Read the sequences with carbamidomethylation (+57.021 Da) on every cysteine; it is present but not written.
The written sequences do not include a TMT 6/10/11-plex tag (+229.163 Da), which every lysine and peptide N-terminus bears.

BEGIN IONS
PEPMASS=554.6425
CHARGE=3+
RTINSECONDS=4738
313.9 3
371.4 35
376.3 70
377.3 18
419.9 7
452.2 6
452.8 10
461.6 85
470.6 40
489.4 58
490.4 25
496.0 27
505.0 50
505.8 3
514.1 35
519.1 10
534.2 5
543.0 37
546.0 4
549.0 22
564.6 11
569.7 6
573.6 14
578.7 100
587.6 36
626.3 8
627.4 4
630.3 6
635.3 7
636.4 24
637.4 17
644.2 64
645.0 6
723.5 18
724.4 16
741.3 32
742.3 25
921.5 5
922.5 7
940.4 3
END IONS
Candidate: HCVDPTSFLK 99%
PTMs: only the fixed ones
Calculated monoisotopic mass: 1660.9013 Da
Matched intensity: 62%
Backbone bonds with an ion: 7 of 9
Organism: Homo sapiens
Labelled peaks: {"376.3": "y(1)", "489.4": "y(2)", "636.4": "y(3)", "723.5": "y(4)", "921.5": "y(6)", "461.6": "y(6)²⁺", "519.1": "y(7)²⁺", "626.3": "b(3)", "313.9": "b(3)²⁺", "741.3": "b(4)", "371.4": "b(4)²⁺", "419.9": "b(5)²⁺", "470.6": "b(6)²⁺", "514.1": "b(7)²⁺", "587.6": "b(8)²⁺", "644.2": "b(9)²⁺", "549.0": "p-H2O³⁺", "377.3": "y(1)+i", "490.4": "y(2)+i", "627.4": "b(3)+i"}

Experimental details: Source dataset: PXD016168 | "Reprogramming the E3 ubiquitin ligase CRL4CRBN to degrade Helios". The sample was obtained from Homo sapiens. Protein digestion was performed with trypsin. Acquired on Orbitrap Fusion Lumos with CID. Fragment tolerance: 0.5 m/z.